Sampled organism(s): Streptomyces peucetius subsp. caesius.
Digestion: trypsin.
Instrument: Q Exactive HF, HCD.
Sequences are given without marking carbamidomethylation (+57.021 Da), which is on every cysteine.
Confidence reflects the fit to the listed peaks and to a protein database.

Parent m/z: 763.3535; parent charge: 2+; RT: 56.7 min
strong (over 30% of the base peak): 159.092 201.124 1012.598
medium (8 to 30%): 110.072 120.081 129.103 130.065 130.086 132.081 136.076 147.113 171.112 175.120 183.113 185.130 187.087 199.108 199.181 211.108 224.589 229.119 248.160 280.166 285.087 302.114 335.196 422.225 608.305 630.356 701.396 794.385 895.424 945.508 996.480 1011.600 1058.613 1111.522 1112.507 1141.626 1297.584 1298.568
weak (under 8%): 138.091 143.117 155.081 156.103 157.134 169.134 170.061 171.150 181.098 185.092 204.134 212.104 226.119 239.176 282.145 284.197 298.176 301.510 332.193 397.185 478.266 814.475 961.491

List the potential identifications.
EVWDTTWWSSTK
Est. probability: 0.99

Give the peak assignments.
129.103 [y1-H2O], 130.086 [y1-NH3], 147.113 [y1], 159.092 [immonium W], 201.124 [a2], 211.108 [b2-H2O], 229.119 [b2], 248.160 [y2], 302.114 [int(WD)], 335.196 [y3], 397.185 [b3-H2O], 422.225 [y4], 608.305 [y5], 794.385 [y6], 895.424 [y7], 996.480 [y8], 1297.584 [y10]

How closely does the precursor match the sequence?
The expected m/z is 763.3515, making the error +2.6 ppm.